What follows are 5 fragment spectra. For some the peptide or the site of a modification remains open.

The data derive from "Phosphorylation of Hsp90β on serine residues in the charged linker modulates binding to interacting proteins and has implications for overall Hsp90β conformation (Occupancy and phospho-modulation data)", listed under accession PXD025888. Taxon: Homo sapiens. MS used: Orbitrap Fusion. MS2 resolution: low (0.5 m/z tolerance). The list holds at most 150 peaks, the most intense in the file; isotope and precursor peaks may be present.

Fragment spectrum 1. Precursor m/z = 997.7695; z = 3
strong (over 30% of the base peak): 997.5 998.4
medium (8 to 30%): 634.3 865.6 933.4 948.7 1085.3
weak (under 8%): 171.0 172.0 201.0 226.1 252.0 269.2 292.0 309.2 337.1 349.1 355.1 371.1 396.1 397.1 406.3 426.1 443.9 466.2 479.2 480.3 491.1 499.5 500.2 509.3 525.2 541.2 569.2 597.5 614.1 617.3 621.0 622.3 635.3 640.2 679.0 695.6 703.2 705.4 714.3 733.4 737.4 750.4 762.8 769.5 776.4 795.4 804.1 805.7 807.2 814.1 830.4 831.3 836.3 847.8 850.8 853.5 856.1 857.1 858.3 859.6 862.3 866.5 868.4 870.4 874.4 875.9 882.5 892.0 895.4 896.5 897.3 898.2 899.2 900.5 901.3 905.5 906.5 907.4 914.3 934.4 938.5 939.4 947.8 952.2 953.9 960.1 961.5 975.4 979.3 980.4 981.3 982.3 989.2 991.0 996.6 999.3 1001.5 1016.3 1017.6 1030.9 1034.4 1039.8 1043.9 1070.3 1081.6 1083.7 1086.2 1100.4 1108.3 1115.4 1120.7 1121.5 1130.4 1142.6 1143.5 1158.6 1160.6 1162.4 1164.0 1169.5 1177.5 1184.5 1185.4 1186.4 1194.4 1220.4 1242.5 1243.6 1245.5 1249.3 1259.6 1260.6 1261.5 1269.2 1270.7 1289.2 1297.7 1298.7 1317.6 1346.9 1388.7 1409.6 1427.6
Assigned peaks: y2+ +NK[Label:13C(6)15N(2)] 269.2, y3+ +H 406.3, y5+ +PM 634.3, y6+ +V 733.4, y19++ 1039.8, y20++ +S 1083.7, y22++ +AT 1169.5, b2+ +VA 171.0, b4+ +EP 397.1, b6+ +GA 525.2, b13+ 1158.6, y2-NH3+ 252.0, y5-NH3+ 617.3, y9-H2O+ 980.4, y16-H3PO4++ 868.4, y20-H3PO4++ 1034.4, b10-H2O+ 895.4, b20-H3PO4++ 948.7, y26-H3PO4+++ or y25+++ 865.6, y21-H3PO4++ or b22-H2O++ 1085.3, y5+ iso1 635.3, y9-H2O+ iso1 981.3
Call: VAEPGAEATSSTGEESGS[Phospho]EHPPAVPMHNK[Label:13C(6)15N(2)]
Confidence: 40%
Other contenders: VAEPGAEATSSTGEES[Phospho]GSEHPPAVPMHNK[Label:13C(6)15N(2)] (confidence 25%); VAEPGAEATSS[Phospho]TGEESGSEHPPAVPMHNK[Label:13C(6)15N(2)] (confidence 20%); VAEPGAEATSST[Phospho]GEESGSEHPPAVPMHNK[Label:13C(6)15N(2)] (confidence 10%)
Protein match: Ribosomal RNA processing protein 1 homolog B (RRP1B, Q14684)

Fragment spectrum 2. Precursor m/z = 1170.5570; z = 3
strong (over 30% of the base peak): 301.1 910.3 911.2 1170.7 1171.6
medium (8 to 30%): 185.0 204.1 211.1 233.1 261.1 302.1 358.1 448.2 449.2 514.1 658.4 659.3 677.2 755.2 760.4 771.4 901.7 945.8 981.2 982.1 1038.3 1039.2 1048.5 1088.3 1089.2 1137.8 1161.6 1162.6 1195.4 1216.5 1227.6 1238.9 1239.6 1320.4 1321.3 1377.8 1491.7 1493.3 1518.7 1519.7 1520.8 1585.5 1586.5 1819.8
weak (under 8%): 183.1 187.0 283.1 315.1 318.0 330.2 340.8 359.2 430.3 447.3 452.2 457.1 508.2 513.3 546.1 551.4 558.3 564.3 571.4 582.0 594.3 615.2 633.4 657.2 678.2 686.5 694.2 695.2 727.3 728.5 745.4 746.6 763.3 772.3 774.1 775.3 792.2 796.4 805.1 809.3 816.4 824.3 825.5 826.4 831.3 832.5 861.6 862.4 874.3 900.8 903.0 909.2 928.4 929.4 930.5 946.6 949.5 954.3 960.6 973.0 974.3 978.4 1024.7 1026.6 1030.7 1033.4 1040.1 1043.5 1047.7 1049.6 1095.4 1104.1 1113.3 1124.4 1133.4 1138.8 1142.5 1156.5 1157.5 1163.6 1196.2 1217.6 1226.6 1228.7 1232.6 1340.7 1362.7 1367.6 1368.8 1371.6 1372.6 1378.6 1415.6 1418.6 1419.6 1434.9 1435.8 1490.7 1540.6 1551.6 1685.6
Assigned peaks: y2+ +GK 204.1, y3+ +P 301.1, y4+ +F 448.2, y6+ +PL 658.4, y7+ +L 771.4, y12+ 1142.5, y15+ +PGA 1367.6, y18++ +PTR 861.6, y19++ +P 910.3, y20++ +A 945.8, y21++ +A 981.2, y22++ +D 1038.3, y23++ +V 1088.3, y24++ +V 1137.8, y25++ +D 1195.4, b2+ +IF 261.1, b3+ +G 318.0, b4+ +E 447.3, b6+ +DD 677.2, b8+ +NY 954.3, b26++ 1320.4, y2-NH3+ 187.0, y3-H2O+ 283.1, b24-H2O++ 1239.6, b28-H3PO4++ 1377.8, a2+ 233.1, y7+ iso1 772.3
Call: IFGEDDNYS[Phospho]DVVDAAPPTRPGAGAGSVLPLFPGK
Confidence: 90%
Other contenders: IFGEDDNY[Phospho]SDVVDAAPPTRPGAGAGSVLPLFPGK (confidence 10%)
Precursor error: -1.7 ppm
Order not fixed by the main ion series: I1-F2, N7-Y8, P17-R19, P20-A22, G23-S26, P29-L30, G33-K34

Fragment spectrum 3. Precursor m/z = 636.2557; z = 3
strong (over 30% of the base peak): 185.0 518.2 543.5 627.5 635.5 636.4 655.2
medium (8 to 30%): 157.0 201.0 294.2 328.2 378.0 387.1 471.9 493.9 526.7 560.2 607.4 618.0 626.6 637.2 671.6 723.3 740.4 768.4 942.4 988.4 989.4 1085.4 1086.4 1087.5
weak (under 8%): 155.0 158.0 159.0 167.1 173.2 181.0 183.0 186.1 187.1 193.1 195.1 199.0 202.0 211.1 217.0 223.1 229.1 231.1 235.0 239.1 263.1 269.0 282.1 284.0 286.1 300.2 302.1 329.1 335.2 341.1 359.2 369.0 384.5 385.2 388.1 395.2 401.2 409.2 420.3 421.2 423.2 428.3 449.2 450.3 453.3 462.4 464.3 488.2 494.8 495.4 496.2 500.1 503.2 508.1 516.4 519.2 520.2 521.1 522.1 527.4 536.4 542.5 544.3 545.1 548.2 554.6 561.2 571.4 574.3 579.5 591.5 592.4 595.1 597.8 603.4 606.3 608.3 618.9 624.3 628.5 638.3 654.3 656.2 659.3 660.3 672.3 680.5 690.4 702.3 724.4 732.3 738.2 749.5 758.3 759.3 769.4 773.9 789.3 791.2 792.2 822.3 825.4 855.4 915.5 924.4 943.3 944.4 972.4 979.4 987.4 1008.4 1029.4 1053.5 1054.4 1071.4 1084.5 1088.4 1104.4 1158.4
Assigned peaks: y1+ +R[Label:13C(6)15N(4)] 185.0, y2+ +D 300.2, y3+ +S 387.1, y4+ +M 518.2, y5+ +H 655.2, y5++ 328.2, y6+ +L 768.4, y7+ +S 855.4, y8+ +S 942.4, y8++ 471.9, y9+ +E 1071.4, y10+ +S 1158.4, y13++ +HS[Phospho]D 789.3, y14+++ +T 560.2, b2+ +DL 229.1, b11++ 626.6, y13-H3PO4++ 740.4, b7-H3PO4+ 738.2, a2+ 201.0, a3+ 302.1, b9++ or y13+++ 526.7, y3+ iso1 388.1, y4+ iso1 519.2, y5+ iso1 656.2, y6+ iso1 769.4, y8+ iso1 943.3
Call: DLTHS[Phospho]DSESSLHMSDR[Label:13C(6)15N(4)]
Confidence: 80%
Other contenders: DLTHSDS[Phospho]ESSLHMSDR[Label:13C(6)15N(4)] (confidence 15%)
Protein match: Stromal interaction molecule 1 (STIM1, Q13586)

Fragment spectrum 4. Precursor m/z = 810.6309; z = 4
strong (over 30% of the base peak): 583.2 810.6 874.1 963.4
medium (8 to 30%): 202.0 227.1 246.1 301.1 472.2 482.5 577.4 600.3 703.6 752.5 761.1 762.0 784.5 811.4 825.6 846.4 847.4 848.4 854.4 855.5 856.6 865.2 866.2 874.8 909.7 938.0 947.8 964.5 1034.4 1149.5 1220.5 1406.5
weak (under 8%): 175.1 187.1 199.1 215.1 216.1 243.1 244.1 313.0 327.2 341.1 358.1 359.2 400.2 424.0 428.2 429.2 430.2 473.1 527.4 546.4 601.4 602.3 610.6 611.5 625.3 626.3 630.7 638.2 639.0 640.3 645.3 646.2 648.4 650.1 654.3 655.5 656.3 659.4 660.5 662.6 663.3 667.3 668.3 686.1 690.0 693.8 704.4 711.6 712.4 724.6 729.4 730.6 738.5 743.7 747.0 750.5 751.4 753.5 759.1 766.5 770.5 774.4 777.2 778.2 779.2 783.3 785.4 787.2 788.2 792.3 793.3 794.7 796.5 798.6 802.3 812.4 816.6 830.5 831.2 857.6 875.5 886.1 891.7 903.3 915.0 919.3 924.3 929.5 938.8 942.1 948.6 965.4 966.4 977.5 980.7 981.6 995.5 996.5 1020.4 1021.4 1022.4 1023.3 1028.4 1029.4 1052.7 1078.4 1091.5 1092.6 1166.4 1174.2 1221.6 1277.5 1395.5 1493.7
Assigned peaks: y1+ +R 175.1, y2+ +A 246.1, y4+ +PE 472.2, y5+ +K 600.3, y6+ +E 729.4, y8+ +PH 963.4, y8++ 482.5, y9+ +K 1091.5, y10+ +E 1220.5, y12+ +SV 1406.5, y13++ +N 761.1, y15++ +PE 874.1, y15+++ 583.2, y16++ +A 909.7, y17++ +G 938.0, b2+ +SN 202.0, b3+ +V 301.1, b4+ +V 400.2, y7-H2O+ 848.4, b6-H2O+ 646.2, b7-H3PO4+ 667.3, b11-H3PO4++ 577.4, b15-H3PO4++ 747.0, y14++ or y22+++ 825.6, y25+++ or y26-H3PO4+++ 947.8, y4+ iso1 473.1, y5+ iso1 601.4, y8+ iso1 964.5, y9+ iso1 1092.6, y10+ iso1 1221.6
Call: SNVVS[Phospho]PTKNEDNGAPENSVEKPHEKPEAR
Confidence: 95%
Precursor error: +1.6 ppm
Protein match: La-related protein 4 (LARP4, Q71RC2)
Order not fixed by the main ion series: S1-N2, S5-N12, P15-E16, S18-V19, P22-H23, P26-E27

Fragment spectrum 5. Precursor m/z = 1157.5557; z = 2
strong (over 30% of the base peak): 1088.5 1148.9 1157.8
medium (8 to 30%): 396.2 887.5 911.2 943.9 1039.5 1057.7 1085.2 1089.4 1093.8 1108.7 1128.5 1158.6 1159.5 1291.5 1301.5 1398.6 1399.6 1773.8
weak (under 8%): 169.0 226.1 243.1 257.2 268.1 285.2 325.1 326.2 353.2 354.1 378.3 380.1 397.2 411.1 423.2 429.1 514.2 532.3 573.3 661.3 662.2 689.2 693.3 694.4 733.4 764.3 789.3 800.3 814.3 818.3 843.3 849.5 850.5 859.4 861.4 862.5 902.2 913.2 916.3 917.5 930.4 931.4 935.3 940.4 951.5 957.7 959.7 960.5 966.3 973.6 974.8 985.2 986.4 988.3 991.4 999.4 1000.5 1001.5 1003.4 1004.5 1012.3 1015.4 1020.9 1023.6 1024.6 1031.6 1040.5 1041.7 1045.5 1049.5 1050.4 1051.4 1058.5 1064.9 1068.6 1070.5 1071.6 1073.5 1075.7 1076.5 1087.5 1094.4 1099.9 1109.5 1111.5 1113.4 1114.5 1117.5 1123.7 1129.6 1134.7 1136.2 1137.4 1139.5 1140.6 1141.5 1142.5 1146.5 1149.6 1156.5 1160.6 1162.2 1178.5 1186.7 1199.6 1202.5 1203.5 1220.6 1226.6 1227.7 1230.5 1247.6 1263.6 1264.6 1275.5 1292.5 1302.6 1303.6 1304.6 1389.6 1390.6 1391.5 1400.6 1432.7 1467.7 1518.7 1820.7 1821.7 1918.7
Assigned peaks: y5+ 532.3, y6+ +E 661.3, y10+ 991.4, y11+ +P 1088.5, y13+ +AA 1230.5, y14+ +A 1301.5, y15+ +P 1398.6, y18+ +QQS[Phospho] 1821.7, b2+ +AP 169.0, b3+ +V 268.1, b8+ 916.3, b12+ 1226.6, y11-H2O+ 1070.5, y12-H2O+ 1141.5, y16-H3PO4+ 1467.7, b8-H3PO4+ 818.3, b10-H3PO4+ 986.4, b11-H2O+ 1137.4, b12-H3PO4+ 1128.5, b22-H3PO4++ 1031.6, y4+ or b4+ 396.2, prec-H3PO4++ 1108.7, prec-H2O++ 1148.9, y6+ iso1 662.2, y11+ iso1 1089.4, b12-H3PO4+ iso1 1129.6, y14+ iso1 1302.6, y15+ iso1 1399.6
Call: APVQPQQS[Phospho]PAAAPGGTDEK[Label:13C(6)15N(2)]PSGK[Label:13C(6)15N(2)]
Confidence: 99%
Precursor error: -0.2 ppm
Protein match: 26S proteasome non-ATPase regulatory subunit 2 (PSMD2, Q13200)
Order not fixed by the main ion series: A1-P2, Q4-P5, Q6-S8, G14-D17, K19-K23